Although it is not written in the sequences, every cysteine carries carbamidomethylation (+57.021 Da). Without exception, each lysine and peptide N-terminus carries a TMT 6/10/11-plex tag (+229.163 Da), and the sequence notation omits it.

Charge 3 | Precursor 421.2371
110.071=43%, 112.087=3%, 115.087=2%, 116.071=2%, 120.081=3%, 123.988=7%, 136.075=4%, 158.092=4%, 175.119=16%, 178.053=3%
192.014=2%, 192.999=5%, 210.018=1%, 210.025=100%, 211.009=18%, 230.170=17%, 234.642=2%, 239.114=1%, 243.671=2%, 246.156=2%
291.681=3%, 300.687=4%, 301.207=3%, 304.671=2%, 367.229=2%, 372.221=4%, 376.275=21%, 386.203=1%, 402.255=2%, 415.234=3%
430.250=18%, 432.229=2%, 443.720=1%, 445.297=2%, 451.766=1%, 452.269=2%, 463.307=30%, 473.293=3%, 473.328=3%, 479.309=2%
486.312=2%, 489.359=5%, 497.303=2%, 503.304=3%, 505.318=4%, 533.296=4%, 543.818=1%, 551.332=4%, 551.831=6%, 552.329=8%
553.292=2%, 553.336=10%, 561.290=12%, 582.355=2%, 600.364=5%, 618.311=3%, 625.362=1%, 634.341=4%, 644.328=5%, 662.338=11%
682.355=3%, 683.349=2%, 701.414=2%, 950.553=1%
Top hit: AEMTHSK [0.99]
Mods: only the fixed ones
Monoisotopic mass: 1260.6902 Da
Share of listed intensity explained: 43%
Bond coverage: 6 of 6
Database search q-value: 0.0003
Organism: Mus musculus
Precursor neutral mass: 1260.689 Da
Annotation: y1 376.275, y2 463.307, y3 600.364, y3^2+ 300.687, y4 701.414, b1 301.207, b2 430.250, b3 561.290, b4 662.338, b6^2+ 443.720, y2-H2O 445.297, y3-H2O 582.355, y3-H2O^2+ 291.681, b4-H2O 644.328, a2 402.255, a3 533.296, a4 634.341, p-H2O^3+ 415.234, immonium H 110.071, intact tag 230.170

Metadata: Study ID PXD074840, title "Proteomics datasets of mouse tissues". Sampled organism(s): Mus musculus. The sample: strain: C57BL/6N; sex: male and female mixed in TMT set. The peptides come from proteins digested with trypsin. Instrument = Orbitrap Exploris 240; fragmentation = HCD.